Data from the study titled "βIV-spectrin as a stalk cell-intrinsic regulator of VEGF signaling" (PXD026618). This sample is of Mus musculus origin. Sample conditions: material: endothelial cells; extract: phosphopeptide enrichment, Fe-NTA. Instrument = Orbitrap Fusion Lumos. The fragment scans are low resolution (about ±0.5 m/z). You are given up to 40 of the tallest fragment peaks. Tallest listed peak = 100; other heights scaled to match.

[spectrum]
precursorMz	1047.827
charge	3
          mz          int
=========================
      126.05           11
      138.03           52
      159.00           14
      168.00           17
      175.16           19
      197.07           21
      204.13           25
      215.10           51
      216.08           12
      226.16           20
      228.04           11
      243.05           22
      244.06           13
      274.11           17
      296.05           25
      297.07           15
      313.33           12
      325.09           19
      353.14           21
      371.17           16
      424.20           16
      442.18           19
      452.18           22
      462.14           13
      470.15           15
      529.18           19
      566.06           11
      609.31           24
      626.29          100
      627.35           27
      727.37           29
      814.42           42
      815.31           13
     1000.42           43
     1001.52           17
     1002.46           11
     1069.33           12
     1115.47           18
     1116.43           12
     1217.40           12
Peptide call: unassigned
Measured neutral mass: 3140.459 Da